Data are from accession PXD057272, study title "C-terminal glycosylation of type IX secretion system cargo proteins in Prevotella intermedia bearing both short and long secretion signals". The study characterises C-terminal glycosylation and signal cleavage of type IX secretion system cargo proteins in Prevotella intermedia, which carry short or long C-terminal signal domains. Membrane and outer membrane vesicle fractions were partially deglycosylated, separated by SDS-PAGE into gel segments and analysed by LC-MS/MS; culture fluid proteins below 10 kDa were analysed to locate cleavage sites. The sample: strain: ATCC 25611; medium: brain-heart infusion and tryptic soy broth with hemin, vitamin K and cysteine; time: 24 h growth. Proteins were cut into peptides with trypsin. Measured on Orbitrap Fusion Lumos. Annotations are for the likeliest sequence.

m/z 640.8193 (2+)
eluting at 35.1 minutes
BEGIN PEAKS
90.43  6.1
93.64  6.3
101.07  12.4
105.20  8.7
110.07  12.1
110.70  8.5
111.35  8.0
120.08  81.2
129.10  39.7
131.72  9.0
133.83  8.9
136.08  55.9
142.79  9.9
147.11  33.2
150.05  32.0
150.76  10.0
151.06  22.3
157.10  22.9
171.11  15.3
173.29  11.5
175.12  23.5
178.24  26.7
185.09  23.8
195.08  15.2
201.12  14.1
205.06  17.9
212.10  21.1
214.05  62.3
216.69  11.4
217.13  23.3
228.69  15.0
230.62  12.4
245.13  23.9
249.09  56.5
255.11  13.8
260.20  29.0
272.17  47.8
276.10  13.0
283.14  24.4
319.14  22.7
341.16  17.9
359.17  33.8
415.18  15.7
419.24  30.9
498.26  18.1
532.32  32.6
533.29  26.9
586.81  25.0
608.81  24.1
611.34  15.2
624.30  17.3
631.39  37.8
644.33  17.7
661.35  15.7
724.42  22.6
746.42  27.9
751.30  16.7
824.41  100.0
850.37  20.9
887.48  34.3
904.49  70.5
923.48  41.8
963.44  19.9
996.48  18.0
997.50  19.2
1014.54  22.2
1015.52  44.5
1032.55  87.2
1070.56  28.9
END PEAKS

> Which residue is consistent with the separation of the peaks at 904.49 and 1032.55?
A difference of 128.06 is observed; it matches glutamine (Q), residue mass 128.06.

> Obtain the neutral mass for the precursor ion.
1279.624 Da [(m/z − 1.00728) × 2].

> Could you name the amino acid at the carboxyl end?
Arginine, symbol R.

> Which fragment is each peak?
Q immonium 101.07
F immonium 120.08
y1 175.12
b2-CH4SO 185.09
b2 249.09
y2 272.17
y3 419.24
y4 532.32
y5 631.39
y6 746.42
y8 904.49
y9-H2O 1014.54
y9-NH3 1015.52
y9 1032.55

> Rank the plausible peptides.
TM[Oxidation]QGTDVLFPR, confident

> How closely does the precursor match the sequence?
m/z (calc) = 640.8188; error = +0.8 ppm.

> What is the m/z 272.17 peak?
The annotation at m/z 272.17 is y2, which stands for the last 2 residues (PR), charge 1+.

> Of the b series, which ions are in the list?
b2.